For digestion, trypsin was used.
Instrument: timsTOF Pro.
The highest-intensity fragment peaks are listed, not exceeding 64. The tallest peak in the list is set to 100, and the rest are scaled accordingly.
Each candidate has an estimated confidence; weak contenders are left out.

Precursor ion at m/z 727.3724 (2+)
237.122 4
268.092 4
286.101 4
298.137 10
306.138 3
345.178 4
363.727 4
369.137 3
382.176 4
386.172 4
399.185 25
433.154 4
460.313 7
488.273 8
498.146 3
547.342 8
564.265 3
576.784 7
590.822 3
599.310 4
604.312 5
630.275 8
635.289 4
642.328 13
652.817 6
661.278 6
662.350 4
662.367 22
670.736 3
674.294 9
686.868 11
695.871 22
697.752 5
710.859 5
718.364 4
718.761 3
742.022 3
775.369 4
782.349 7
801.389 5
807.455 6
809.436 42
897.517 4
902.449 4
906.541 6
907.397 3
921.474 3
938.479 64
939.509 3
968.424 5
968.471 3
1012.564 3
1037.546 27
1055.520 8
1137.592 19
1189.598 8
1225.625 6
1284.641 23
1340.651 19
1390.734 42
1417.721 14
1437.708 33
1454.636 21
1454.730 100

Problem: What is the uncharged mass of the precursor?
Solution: The expression (m/z − 1.00728) × 2 evaluates to 1452.730 Da.

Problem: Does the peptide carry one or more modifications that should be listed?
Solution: The answer is no.

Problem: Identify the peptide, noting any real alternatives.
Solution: IDSTVEFDSTIVK
Certainty: near certain, 99%

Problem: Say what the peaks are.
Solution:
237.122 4 n/a
268.092 4 n/a
286.101 4 n/a
298.137 10 b3-H2O
306.138 3 n/a
345.178 4 n/a
363.727 4 n/a
369.137 3 n/a
382.176 4 n/a
386.172 4 n/a
399.185 25 b4-H2O
433.154 4 n/a
460.313 7 y4
488.273 8 n/a
498.146 3 n/a
547.342 8 y5
564.265 3 n/a
576.784 7 n/a
590.822 3 n/a
599.310 4 n/a
604.312 5 y11-H2O++
630.275 8 n/a
635.289 4 n/a
642.328 13 n/a
652.817 6 n/a
661.278 6 n/a
662.350 4 n/a
662.367 22 y6
670.736 3 n/a
674.294 9 n/a
686.868 11 n/a
695.871 22 n/a
697.752 5 n/a
710.859 5 n/a
718.364 4 precursor-H2O++
718.761 3 n/a
742.022 3 n/a
775.369 4 n/a
782.349 7 n/a
801.389 5 n/a
807.455 6 n/a
809.436 42 y7
897.517 4 n/a
902.449 4 n/a
906.541 6 n/a
907.397 3 b8
921.474 3 n/a
938.479 64 y8
939.509 3 n/a
968.424 5 n/a
968.471 3 n/a
1012.564 3 n/a
1037.546 27 y9
1055.520 8 n/a
1137.592 19 n/a
1189.598 8 n/a
1225.625 6 y11
1284.641 23 n/a
1340.651 19 y12
1390.734 42 n/a
1417.721 14 n/a
1437.708 33 n/a
1454.636 21 n/a
1454.730 100 n/a